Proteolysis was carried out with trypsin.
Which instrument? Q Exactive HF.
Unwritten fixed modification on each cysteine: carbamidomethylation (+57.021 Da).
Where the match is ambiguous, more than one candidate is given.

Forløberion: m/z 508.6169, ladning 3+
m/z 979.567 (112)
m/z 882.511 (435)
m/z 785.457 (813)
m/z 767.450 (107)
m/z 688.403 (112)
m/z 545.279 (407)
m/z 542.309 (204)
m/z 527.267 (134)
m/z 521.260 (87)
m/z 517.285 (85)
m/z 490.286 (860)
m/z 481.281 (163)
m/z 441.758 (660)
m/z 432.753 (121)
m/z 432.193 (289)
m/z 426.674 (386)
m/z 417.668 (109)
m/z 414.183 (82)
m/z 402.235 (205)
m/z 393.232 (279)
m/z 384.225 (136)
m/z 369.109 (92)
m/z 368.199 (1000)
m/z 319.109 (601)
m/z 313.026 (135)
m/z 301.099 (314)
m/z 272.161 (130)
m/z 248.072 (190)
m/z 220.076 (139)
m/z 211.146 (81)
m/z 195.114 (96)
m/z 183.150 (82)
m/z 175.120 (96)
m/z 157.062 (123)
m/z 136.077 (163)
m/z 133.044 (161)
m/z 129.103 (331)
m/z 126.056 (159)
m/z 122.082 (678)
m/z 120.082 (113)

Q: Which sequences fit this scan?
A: CSALLPPPGTKPTGK (almost certain, 99%)

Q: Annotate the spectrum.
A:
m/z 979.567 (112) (y10)
m/z 882.511 (435) (y9)
m/z 785.457 (813) (y8)
m/z 767.450 (107) (y8-18)
m/z 688.403 (112) (y7)
m/z 545.279 (407) (b5)
m/z 542.309 (204) (?)
m/z 527.267 (134) (b5-18)
m/z 521.260 (87) (?)
m/z 517.285 (85) (a5)
m/z 490.286 (860) (y10^2)
m/z 481.281 (163) (y10-18^2)
m/z 441.758 (660) (y9^2)
m/z 432.753 (121) (y9-18^2)
m/z 432.193 (289) (b4)
m/z 426.674 (386) (?)
m/z 417.668 (109) (?)
m/z 414.183 (82) (b4-18)
m/z 402.235 (205) (y4)
m/z 393.232 (279) (y8^2)
m/z 384.225 (136) (y4-18)
m/z 369.109 (92) (?)
m/z 368.199 (1000) (?)
m/z 319.109 (601) (b3)
m/z 313.026 (135) (?)
m/z 301.099 (314) (b3-18)
m/z 272.161 (130) (internal SAL)
m/z 248.072 (190) (b2)
m/z 220.076 (139) (a2)
m/z 211.146 (81) (internal LP)
m/z 195.114 (96) (internal PP)
m/z 183.150 (82) (internal LP-28)
m/z 175.120 (96) (?)
m/z 157.062 (123) (?)
m/z 136.077 (163) (?)
m/z 133.044 (161) (a1)
m/z 129.103 (331) (y1-18)
m/z 126.056 (159) (?)
m/z 122.082 (678) (?)
m/z 120.082 (113) (?)

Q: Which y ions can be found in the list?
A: y4, y7, y8, y9 and y10.

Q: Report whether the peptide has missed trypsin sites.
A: Missed cleavages: none.

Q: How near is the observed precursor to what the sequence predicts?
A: The mass error is +7.3 ppm, as the calculated m/z is 508.6132.

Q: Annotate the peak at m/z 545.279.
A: That's b5 at m/z 545.279, in other words the first 5 residues (CSALL), charge 1+.